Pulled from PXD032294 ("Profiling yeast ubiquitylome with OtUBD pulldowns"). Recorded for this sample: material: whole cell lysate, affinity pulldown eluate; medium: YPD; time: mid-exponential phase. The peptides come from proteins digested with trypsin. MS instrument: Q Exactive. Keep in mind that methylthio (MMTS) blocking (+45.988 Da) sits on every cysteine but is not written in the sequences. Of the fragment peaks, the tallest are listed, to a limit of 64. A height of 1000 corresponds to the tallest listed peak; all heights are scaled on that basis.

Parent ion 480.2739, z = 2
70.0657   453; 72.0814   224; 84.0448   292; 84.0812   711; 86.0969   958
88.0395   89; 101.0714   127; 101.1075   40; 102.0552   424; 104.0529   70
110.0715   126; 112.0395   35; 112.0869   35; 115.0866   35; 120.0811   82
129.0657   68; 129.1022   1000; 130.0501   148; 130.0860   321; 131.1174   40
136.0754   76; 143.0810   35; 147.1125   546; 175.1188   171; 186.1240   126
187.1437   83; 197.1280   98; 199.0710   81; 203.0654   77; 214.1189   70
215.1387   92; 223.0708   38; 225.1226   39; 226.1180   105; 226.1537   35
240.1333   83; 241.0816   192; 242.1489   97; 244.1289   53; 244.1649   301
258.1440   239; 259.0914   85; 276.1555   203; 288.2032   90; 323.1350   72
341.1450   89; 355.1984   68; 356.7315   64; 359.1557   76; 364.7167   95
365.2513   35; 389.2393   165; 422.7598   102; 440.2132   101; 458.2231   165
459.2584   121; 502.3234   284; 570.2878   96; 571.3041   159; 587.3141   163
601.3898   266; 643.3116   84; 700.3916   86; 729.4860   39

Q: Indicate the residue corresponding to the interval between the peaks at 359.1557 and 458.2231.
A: The gap comes to 99.0674. The residue that fits is valine (V), residue mass 99.0684.

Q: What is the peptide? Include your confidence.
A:
1. DDKVIIEK (firm, 99%)

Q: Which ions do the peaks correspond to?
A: 72.0814: imm. V, 84.0448: imm. E-18, 84.0812: imm. K-17, 86.0969: imm. L/I, 88.0395: a_1, 101.1075: imm. K, 102.0552: imm. E, 129.1022: y_1-18, 130.0860: y_1-17, 147.1125: y_1, 203.0654: a_2, 258.1440: y_2-18, 276.1555: y_2, 341.1450: b_3-18, 356.7315: y_6-17^2+, 359.1557: b_3, 389.2393: y_3, 422.7598: y_7^2+, 440.2132: b_4-18, 458.2231: b_4, 502.3234: y_4, 571.3041: b_5, 601.3898: y_5, 729.4860: y_6

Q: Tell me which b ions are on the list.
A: b3, b4 and b5.

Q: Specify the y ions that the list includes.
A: y1, y2, y3, y4, y5, y6 and y7.

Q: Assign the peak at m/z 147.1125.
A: Peak at m/z 147.1125, assigned y_1: the last residue (K), charge 1+.

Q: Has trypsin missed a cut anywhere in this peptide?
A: 1, after K3.